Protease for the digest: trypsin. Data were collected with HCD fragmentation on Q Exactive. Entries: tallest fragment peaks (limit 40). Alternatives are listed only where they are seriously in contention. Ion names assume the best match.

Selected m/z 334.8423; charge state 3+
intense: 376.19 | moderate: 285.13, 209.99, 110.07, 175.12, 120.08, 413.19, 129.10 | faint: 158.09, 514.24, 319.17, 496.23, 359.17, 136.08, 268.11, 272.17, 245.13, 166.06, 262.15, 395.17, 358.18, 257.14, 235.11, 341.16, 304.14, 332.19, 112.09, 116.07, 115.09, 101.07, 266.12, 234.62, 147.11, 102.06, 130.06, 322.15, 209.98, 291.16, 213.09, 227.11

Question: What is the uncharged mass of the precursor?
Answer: Mass (neutral) 1001.505 Da, computed as (m/z − 1.00728) × 3.

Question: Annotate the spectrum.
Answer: 101.07 (Imm-Q) | 110.07 (Imm-H) | 112.09 (Imm-R-NH3) | 120.08 (Imm-F) | 158.09 (y1-NH3) | 175.12 (y1) | 245.13 (y2-NH3) | 257.14 (a2) | 262.15 (y2) | 266.12 (internal HQ) | 285.13 (b2) | 319.17 (y3) | 358.18 (y4-H2O) | 359.17 (y4-NH3) | 376.19 (y4) | 413.19 (b3) | 496.23 (b4-H2O) | 514.24 (b4)

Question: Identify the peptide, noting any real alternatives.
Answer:
* FHQTIGGSR [0.99]

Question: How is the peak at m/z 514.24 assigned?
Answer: Ion: b4. m/z: 514.24. Corresponds to the first 4 residues (FHQT), charge 1+.

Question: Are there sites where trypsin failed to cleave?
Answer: No missed sites.